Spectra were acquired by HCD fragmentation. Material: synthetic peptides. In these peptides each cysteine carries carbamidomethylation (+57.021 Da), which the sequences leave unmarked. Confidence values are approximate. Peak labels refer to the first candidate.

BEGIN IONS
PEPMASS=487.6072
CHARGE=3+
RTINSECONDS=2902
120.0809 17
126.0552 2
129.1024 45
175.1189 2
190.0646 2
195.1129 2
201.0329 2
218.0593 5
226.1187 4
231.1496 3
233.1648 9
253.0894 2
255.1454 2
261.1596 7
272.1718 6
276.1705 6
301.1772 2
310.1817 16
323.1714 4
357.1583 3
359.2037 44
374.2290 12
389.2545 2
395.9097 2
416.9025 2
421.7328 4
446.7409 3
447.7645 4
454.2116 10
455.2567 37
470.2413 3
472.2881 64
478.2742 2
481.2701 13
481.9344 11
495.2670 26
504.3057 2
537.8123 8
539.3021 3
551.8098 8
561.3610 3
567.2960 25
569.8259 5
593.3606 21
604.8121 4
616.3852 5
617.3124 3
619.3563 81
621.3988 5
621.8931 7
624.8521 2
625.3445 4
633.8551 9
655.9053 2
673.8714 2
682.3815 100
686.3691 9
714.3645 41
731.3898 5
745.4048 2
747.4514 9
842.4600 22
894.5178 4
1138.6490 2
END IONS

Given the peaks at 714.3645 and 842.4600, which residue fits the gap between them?
Delta = 128.0955; match: lysine (K) (residue mass 128.0950).

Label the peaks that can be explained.
y1 175.12, y2 272.17, y3 359.20, y4 472.29, y5 619.36, y5(2+) 310.18, y6 747.45, y6(2+) 374.23, y7 894.52, y7(2+) 447.76, y8(2+) 504.31, y9 1138.65, y9(2+) 569.83, y10(2+) 633.86, y11(2+) 682.38, b2 195.11, b3 323.17, b4 454.21, b5 567.30, b6 714.36, b7 842.46, b7(2+) 421.73, b8(2+) 495.27, b9(2+) 551.81, y2-NH3 255.15, y4-NH3 455.26, y5-H2O(2+) 301.18, y10-H2O(2+) 624.85, y10-NH3(2+) 625.34, y11-NH3(2+) 673.87, a5 539.30, a6 686.37, precursor-NH3(3+) 481.93, internal PQ 226.12, internal LF-CO 233.16, internal LF 261.16, internal FK 276.17, internal PQM 357.16, internal LFK 389.25, internal PQML 470.24, internal PQMLF 617.31, internal PQMLFK 745.40, immonium F 120.08

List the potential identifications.
PPQMLFKFLSPR (0.99)

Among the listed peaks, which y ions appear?
y1, y2, y3, y4, y5, y6, y7, y8, y9, y10 and y11.

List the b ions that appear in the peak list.
b2, b3, b4, b5, b6, b7, b8 and b9.